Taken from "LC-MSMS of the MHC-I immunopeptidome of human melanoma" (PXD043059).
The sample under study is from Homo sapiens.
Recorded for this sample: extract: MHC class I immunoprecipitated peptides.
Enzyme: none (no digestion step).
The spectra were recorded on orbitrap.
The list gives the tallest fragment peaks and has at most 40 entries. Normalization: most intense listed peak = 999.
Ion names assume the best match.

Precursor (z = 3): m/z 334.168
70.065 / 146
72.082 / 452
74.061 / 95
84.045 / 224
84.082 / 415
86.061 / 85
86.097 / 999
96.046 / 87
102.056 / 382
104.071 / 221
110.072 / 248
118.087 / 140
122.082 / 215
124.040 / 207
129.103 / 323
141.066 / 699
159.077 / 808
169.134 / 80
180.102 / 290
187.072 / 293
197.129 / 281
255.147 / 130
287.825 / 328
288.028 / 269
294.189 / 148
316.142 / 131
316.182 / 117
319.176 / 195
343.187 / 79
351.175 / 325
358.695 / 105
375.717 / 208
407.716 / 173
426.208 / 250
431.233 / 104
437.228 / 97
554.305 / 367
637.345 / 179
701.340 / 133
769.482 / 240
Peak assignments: 72.08 = Imm-V, 84.05 = Imm-E-18, 84.08 = Imm-K-17, 86.10 = Imm-L/I, 102.06 = Imm-E, 110.07 = Imm-H, 118.09 = y1, 159.08 = a2, 187.07 = b2, 255.15 = y2, 319.18 = y6-64^2, 351.18 = y6^2, 375.72 = y7-64^2, 407.72 = y7^2, 426.21 = y4, 437.23 = internal-KGNH, 554.31 = y5, 637.35 = y6-64, 701.34 = y6
Peptide candidates:
1. GEIM(+15.99)KGNHV: near certain, 99%
Modifications: oxidation on M4; Molecular formula: C41H69N13O14S; Calculated mass: 999.4808 Da; Source protein: Fibroblast growth factor 13 (FGF13, Q92913); Protein's organism: Homo sapiens; Precursor neutral mass: 999.482 Da; Residues the ladder does not order: G1-E2, G6-N7